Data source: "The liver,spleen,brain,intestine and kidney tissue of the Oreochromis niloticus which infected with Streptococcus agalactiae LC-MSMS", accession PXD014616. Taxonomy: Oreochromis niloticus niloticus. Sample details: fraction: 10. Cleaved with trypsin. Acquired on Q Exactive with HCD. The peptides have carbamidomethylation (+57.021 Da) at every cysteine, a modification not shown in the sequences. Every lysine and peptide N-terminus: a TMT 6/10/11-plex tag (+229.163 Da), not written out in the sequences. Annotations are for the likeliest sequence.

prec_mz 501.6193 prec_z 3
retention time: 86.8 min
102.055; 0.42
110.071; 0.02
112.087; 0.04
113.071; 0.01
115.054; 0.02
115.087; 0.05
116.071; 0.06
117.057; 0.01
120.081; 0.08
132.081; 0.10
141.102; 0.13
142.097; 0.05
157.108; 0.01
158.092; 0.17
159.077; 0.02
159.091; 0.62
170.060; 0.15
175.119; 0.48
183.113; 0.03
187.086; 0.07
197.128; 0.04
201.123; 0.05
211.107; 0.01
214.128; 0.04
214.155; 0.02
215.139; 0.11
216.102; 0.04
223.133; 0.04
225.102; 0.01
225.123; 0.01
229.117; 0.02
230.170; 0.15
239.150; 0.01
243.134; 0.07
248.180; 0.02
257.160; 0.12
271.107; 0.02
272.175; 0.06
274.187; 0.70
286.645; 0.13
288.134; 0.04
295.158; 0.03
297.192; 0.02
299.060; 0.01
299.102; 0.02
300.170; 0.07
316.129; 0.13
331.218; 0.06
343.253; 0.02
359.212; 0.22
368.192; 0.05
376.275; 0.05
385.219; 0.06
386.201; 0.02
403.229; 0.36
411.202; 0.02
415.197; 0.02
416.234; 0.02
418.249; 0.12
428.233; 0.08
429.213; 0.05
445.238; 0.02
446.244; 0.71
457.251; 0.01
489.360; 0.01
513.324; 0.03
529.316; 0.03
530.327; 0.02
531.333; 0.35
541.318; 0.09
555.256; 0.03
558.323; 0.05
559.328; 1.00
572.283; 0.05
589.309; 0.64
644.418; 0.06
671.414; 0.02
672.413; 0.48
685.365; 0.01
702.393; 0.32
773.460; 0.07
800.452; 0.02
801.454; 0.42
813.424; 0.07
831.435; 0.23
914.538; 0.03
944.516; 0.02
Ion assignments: 175.12 = y1 | 274.19 = y2 | 403.23 = y3 | 589.31 = y4 | 295.16 = y4^2 | 702.39 = y5 | 831.44 = y6 | 944.52 = y7 | 359.21 = b1 | 446.24 = b2 | 559.33 = b3 | 672.41 = b4 | 801.45 = b5 | 914.54 = b6 | 157.11 = y1-H2O | 158.09 = y1-NH3 | 257.16 = y2-NH3 | 385.22 = y3-H2O | 386.20 = y3-NH3 | 572.28 = y4-NH3 | 286.65 = y4-NH3^2 | 685.37 = y5-NH3 | 813.42 = y6-H2O | 428.23 = b2-H2O | 541.32 = b3-H2O | 331.22 = a1 | 418.25 = a2 | 531.33 = a3 | 644.42 = a4 | 773.46 = a5 | 183.11 = internal-SL-H2O | 201.12 = internal-SL | 211.11 = internal-EV-H2O | 215.14 = internal-LE-CO | 225.12 = internal-LE-H2O | 229.12 = internal-EV | 243.13 = internal-LE | 272.18 = internal-LW-CO | 288.13 = internal-WE-CO | 300.17 = internal-LW | 316.13 = internal-WE | 411.20 = internal-ELW-H2O | 415.20 = internal-WEV | 429.21 = internal-ELW | 102.06 = immonium E | 112.09 = immonium R-NH3 | 159.09 = immonium W | 230.17 = cleaved tag
Sequences that fit:
- ESLLELWEVR (0.99)
Modifications: only the fixed ones; Elemental formula: C66[13C]4H112N15[15N]O20; Calculated mass: 1501.8343 Da; Precursor error: +1.2 ppm; Intensity explained: 86%; Cleavages seen: 9 of 9; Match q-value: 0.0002; Neutral mass: 1501.836 Da; Stretches of unproven order: none